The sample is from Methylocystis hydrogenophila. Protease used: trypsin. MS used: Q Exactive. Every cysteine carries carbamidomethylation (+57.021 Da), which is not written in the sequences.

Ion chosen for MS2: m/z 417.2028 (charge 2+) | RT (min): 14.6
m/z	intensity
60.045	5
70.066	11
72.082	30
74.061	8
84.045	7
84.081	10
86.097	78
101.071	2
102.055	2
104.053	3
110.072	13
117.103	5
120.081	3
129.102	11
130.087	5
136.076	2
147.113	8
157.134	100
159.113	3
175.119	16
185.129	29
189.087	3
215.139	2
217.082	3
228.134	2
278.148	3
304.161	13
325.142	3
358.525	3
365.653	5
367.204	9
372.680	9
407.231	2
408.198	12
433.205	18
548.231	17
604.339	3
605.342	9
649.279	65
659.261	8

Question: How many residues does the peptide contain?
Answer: 7 residues in total.

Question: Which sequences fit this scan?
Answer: ALTDEER - confident

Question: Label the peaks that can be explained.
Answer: imm. T (74.061); imm. E-18 (84.045); imm. L/I (86.097); imm. E (102.055); a2 (157.134); y1 (175.119); b2 (185.129); internal TD-28 (189.087); internal LT (215.139); internal TD (217.082); y2 (304.161); y5(2+) (325.142); y6-18(2+) (372.680); prec-18(2+) (408.198); y3 (433.205); y4 (548.231); y5 (649.279)

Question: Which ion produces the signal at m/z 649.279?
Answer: At m/z 649.279 the ion is y5, which denotes the last 5 residues (TDEER), charge 1+.

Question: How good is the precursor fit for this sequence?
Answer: The m/z should be 417.2036 in theory, so the error is -1.9 ppm.